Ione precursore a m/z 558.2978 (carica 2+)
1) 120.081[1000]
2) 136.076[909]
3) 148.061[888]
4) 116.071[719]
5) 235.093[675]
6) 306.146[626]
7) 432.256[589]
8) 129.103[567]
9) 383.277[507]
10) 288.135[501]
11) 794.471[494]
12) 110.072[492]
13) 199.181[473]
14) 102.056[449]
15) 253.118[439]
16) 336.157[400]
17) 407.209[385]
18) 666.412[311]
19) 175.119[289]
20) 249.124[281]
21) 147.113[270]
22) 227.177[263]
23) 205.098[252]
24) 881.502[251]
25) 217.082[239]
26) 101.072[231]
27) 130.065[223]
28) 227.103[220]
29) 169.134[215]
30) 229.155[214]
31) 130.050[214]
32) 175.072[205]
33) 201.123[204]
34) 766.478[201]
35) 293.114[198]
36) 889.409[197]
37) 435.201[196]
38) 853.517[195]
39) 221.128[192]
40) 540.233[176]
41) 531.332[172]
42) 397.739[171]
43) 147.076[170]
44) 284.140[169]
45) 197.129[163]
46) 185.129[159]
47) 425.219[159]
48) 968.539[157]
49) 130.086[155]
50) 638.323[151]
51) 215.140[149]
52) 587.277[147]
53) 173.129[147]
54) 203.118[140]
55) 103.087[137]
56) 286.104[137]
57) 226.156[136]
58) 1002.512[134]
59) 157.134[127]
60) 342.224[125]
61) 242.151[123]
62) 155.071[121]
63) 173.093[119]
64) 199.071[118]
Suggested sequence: ILRPWQSSE
Estimated probability: 99%
Mods: none | Chemical formula: C50H78N14O15 | Precursor error: +3.5 ppm | Matched intensity: 30% | Backbone bonds with an ion: 7 of 8 | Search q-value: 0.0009 | Protein match: Splicing factor 1 (SF1, Q15637) | Location: 261-269 | Precursor neutral mass: 1114.581 Da | Residues the ladder does not order: P4-W5
Fragment ions: 148.061 [y1], 235.093 [y2], 1002.512 [y8], 227.177 [b2], 383.277 [b3], 666.412 [b5], 794.471 [b6], 397.739 [b6²⁺], 881.502 [b7], 968.539 [b8], 130.050 [y1-H2O], 217.082 [y2-H2O], 199.181 [a2], 766.478 [a6], 101.072 [Imm-Q], 102.056 [Imm-E]

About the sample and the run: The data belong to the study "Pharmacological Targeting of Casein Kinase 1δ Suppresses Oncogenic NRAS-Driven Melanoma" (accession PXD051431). Organism of origin: Homo sapiens. FLAG-S tandem affinity purification (anti-FLAG gel, 3xFLAG elution, S-protein agarose), on-bead reduction, alkylation, trypsin digestion, C18 desalting; EASY-nLC 1200 with Orbitrap mass spectrometer, MaxQuant search against human UniProt. Experimental condition: strain: SK-MEL-103; material: cells; treatment: bait: empty vector (FLAG-S); extract: tandem affinity purification (anti-FLAG then S-protein). Peptides were generated by digestion with trypsin. Setup: Q Exactive, HCD.